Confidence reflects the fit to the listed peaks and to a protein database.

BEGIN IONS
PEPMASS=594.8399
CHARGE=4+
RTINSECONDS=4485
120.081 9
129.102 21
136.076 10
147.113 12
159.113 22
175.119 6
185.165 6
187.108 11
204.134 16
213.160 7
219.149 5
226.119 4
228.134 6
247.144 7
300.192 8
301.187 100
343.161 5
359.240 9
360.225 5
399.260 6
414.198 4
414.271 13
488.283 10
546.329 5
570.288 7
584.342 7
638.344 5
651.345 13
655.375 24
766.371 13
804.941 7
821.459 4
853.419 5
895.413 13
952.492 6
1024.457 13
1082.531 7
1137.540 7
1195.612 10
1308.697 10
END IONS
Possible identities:
1. IKVQDAIGSVLMHDLTQIIPGK [90%]
PTMs: none; Formula: C106H182N28O31S; Monoisotopic mass: 2375.3247 Da; Precursor error: +2.5 ppm; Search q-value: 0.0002; Order not fixed by the main ion series: I1-D5, G8-I18
Annotated peaks: 301.187: y3 | 655.375: b6 | 129.102: y1-H2O | 204.134: y2 | 414.271: y4 | 147.113: y1 | 187.108: y2-NH3 | 804.941: y15²⁺ | 213.160: int VL | 584.342: b5 | 185.165: int VL-CO | 228.134: int VQ | 638.344: b6-NH3 | 343.161: int VQD | 414.198: int VQDA
Further peaks fit a co-eluting peptide: SVIVFVLEEDYEAIR, charge 3, m/z 594.65; its peaks: 175.119: y1 | 300.192: b3 | 359.240: y3 | 399.260: b4 | 488.283: y4 | 546.329: b5 | 651.345: y5 | 766.371: y6 | 895.413: y7 | 1024.457: y8 | 1137.540: y9

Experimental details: enzyme=trypsin. MS2 spectra: HCD, acquired on Orbitrap Exploris 480.